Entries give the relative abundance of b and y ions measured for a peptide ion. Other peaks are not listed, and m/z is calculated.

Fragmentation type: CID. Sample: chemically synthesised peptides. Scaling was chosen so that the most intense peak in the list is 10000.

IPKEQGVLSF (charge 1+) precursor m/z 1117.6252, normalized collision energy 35
339.24; 77 (b3)
366.20; 24 (y3)
465.27; 95 (y4)
468.28; 400 (b4)
522.29; 68 (y5)
596.34; 1064 (b5)
650.35; 581 (y6)
653.36; 499 (b6)
752.43; 7637 (b7)
779.39; 406 (y7)
865.51; 10000 (b8)
907.49; 6216 (y8)
952.55; 7456 (b9)
1004.54; 2510 (y9)

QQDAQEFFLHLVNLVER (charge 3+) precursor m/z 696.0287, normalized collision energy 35
202.12; 5 (y3^2)
257.12; 111 (b2)
304.16; 362 (y2)
365.22; 117 (y6^2)
372.15; 46 (b3)
403.23; 760 (y3)
443.19; 219 (b4)
490.29; 3997 (y8^2)
516.31; 730 (y4)
546.83; 2705 (y9^2)
571.25; 31 (b5)
620.36; 5308 (y10^2)
622.79; 144 (b10^2)
630.36; 4417 (y5)
679.33; 698 (b11^2)
693.90; 293 (y11^2)
700.29; 10 (b6)
729.43; 4055 (y6)
758.42; 10000 (y12^2)
822.45; 6812 (y13^2)
842.43; 2871 (b14^2)
842.51; 2871 (y7)
847.36; 62 (b7)
857.97; 2729 (y14^2)
891.96; 131 (b15^2)
915.48; 5947 (y15^2)
956.48; 84 (b16^2)
979.51; 1600 (y16^2)
979.57; 1600 (y8)
994.43; 40 (b8)
1092.65; 283 (y9)
1107.51; 51 (b9)
1239.72; 69 (y10)
1244.57; 28 (b10)
1386.79; 11 (y11)

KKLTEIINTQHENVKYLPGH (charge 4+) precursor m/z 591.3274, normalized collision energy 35
200.80; 15 (b5^3)
212.12; 17 (y4^2)
213.10; 286 (y2)
236.17; 14 (b4^2)
257.20; 218 (b2)
271.83; 20 (y7^3)
276.18; 20 (b7^3)
293.65; 107 (y5^2)
310.15; 3486 (y3)
314.20; 25 (b8^3)
357.23; 626 (b6^2)
357.70; 626 (y6^2)
370.28; 214 (b3)
398.54; 393 (y10^3)
407.23; 84 (y7^2)
413.77; 619 (b7^2)
423.24; 610 (y4)
436.25; 147 (b11^3)
441.23; 165 (y11^3)
464.26; 354 (y8^2)
470.79; 546 (b8^2)
471.33; 546 (b4)
474.91; 751 (y12^3)
479.27; 114 (b12^3)
512.92; 1592 (y13^3)
517.28; 121 (b13^3)
521.32; 418 (b9^2)
528.78; 790 (y9^2)
550.31; 570 (b14^3)
550.62; 570 (y14^3)
585.35; 264 (b10^2)
586.30; 48 (y5)
597.31; 768 (y10^2)
600.37; 462 (b5)
647.36; 388 (b16^3)
653.88; 903 (b11^2)
661.34; 739 (y11^2)
665.01; 1318 (y17^3)
685.05; 791 (b17^3)
702.70; 5479 (y18^3)
711.86; 2335 (y12^2)
713.46; 2059 (b6)
714.39; 1465 (y6)
717.40; 157 (b18^3)
718.40; 735 (b12^2)
736.41; 2593 (b19^3)
745.40; 10000 (y19^3)
768.88; 6333 (y13^2)
775.42; 646 (b13^2)
813.46; 214 (y7)
824.95; 3606 (b14^2)
825.42; 3606 (y14^2)
826.54; 3242 (b7)
881.97; 345 (y15^2)
889.00; 634 (b15^2)
927.50; 183 (y8)
940.58; 326 (b8)
946.49; 660 (y16^2)
970.53; 59 (b16^2)
997.01; 476 (y17^2)
1027.08; 83 (b17^2)
1041.63; 135 (b9)
1053.55; 55 (y18^2)
1056.55; 152 (y9)
1075.60; 5 (b18^2)
1104.11; 2 (b19^2)
1169.69; 47 (b10)
1193.61; 83 (y10)
1306.75; 10 (b11)
1422.71; 11 (y12)
1435.79; 7 (b12)
1536.76; 4 (y13)
1549.83; 4 (b13)
1649.84; 2 (y14)

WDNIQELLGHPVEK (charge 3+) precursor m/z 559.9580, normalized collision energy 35
188.12; 28 (y3^2)
236.64; 26 (y4^2)
276.16; 161 (y2)
302.11; 972 (b2)
305.17; 441 (y5^2)
333.68; 1935 (y6^2)
375.22; 86 (y3)
390.22; 1853 (y7^2)
416.16; 296 (b3)
446.77; 1814 (y8^2)
472.28; 2235 (y4)
511.29; 1595 (y9^2)
529.24; 394 (b4)
575.32; 1896 (y10^2)
603.80; 322 (b10^2)
609.34; 811 (y5)
631.86; 2573 (y11^2)
652.33; 102 (b11^2)
657.30; 130 (b5)
666.36; 4285 (y6)
688.88; 9263 (y12^2)
701.86; 114 (b12^2)
746.39; 10000 (y13^2)
766.38; 1370 (b13^2)
779.44; 2183 (y7)
786.34; 585 (b6)
892.53; 323 (y8)
899.43; 644 (b7)
1012.51; 76 (b8)
1021.57; 250 (y9)
1069.53; 41 (b9)
1149.63; 54 (y10)
1206.59; 12 (b10)
1402.71; 13 (b12)

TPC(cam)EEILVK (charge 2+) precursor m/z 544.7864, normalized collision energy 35
199.11; 400 (b2)
246.18; 482 (y2)
301.20; 5 (y5^2)
359.14; 779 (b3)
359.27; 779 (y3)
365.72; 25 (y6^2)
445.74; 4470 (y7^2)
472.35; 690 (y4)
488.18; 329 (b4)
494.26; 10000 (y8^2)
601.39; 981 (y5)
617.22; 340 (b5)
730.31; 1970 (b6)
730.43; 1970 (y6)
843.39; 684 (b7)
890.47; 3079 (y7)
942.46; 828 (b8)
987.52; 280 (y8)